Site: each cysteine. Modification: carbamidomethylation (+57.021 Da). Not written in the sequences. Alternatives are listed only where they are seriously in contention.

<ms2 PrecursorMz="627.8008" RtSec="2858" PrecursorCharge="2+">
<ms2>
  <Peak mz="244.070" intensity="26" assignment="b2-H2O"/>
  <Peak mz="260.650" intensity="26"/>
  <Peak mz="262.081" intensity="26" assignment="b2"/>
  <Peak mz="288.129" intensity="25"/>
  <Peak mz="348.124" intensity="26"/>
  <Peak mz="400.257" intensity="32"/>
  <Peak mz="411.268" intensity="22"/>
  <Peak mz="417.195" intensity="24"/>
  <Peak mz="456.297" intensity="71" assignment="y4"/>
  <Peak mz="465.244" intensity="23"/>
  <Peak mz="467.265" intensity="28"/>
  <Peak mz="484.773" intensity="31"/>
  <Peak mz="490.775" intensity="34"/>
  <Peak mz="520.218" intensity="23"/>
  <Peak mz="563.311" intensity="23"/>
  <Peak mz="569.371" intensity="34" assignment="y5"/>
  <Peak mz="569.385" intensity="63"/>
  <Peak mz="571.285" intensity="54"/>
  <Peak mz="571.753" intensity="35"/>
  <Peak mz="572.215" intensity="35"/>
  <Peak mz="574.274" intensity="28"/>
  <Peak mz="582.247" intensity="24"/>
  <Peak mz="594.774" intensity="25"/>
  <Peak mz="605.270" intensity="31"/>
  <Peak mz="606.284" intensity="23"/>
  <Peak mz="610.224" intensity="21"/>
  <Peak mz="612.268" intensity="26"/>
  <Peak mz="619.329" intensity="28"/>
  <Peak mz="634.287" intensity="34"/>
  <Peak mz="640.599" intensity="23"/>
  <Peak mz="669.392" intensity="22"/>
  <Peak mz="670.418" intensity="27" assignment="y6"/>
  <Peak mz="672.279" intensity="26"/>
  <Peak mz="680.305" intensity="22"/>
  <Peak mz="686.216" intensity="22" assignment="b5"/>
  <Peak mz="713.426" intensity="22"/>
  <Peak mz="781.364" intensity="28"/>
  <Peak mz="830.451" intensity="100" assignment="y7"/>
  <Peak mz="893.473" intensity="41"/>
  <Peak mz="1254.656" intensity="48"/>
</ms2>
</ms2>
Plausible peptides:
* CTYCTIPLAR 99%
Mass error: -2.1 ppm | Explained intensity: 24% | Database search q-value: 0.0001 | Observed mass: 1253.587 Da

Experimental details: Taxonomy: Flavobacterium johnsoniae. The sample: medium: CYE medium. Digestion protease: trypsin. Source instrument: timsTOF Pro.